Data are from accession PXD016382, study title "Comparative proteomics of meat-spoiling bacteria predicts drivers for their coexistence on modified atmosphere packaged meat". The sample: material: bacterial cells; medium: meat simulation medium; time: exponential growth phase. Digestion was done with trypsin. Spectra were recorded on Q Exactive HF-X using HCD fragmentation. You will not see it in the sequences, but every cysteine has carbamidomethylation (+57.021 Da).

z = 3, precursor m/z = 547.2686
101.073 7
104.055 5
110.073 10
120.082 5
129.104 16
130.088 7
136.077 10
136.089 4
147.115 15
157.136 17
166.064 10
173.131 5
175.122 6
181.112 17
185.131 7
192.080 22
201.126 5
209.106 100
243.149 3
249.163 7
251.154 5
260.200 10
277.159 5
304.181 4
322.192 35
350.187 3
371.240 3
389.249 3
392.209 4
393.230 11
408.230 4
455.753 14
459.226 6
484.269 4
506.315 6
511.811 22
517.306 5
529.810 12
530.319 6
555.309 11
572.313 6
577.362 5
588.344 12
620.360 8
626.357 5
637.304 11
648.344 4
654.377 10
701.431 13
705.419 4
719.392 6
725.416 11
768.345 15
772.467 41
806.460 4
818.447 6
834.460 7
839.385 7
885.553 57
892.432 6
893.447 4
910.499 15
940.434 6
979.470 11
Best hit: NKTDLQTAMNDNFK
Probability: 0.90
PTMs: none
Elemental formula: C68H110N20O25S
Mass error: +10.2 ppm
Explained intensity: 17%
Bonds covered: 9 of 13
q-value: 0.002
Order taken from the database: N1-K2, T3-D4, N10-D11, N12-F13
Peaks accounted for: 101.073 immonium Q, 104.055 immonium M, 120.082 immonium F, 129.104 y1-H2O, 130.088 y1-NH3, 147.115 y1, 243.149 b2, 277.159 y2-NH3, 392.209 b7-H2O^2, 408.230 y3, 459.226 b4, 572.313 b5, 637.304 y5, 768.345 y6, 839.385 y7, 940.434 y8
Looks chimeric with: AHLALAQELK [z=2] - 209.106 b2, 260.200 y2, 322.192 b3, 389.249 y3, 393.230 b4, 506.315 b5, 517.306 y4, 588.344 y5, 701.431 y6, 705.419 b7, 772.467 y7, 834.460 b8, 885.553 y8